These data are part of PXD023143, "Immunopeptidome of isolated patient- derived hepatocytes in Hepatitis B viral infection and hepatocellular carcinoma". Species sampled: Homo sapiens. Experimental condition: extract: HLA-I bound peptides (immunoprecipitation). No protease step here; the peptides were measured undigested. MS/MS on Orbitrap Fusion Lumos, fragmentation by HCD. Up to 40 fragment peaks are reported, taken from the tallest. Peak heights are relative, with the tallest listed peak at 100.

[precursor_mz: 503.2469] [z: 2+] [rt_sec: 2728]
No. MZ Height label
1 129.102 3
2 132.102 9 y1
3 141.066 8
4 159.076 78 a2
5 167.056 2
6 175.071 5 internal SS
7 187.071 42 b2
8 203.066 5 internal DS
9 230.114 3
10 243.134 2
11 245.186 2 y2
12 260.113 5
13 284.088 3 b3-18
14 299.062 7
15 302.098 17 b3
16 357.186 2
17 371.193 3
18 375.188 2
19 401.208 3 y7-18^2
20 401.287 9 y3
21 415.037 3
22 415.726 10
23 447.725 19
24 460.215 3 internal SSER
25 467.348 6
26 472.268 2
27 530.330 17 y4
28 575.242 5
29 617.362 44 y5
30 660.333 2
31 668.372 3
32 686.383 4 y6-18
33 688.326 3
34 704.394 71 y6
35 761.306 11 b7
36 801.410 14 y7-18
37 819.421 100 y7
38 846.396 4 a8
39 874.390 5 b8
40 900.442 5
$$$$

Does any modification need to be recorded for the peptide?
No reportable modification.

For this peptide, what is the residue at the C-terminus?
L/I = leucine or isoleucine.

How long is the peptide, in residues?
9 residues.

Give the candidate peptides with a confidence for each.
DADSSERII - 99%

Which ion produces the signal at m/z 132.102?
The ion observed at m/z 132.102 is y1. It represents the last residue (I), charge 1+.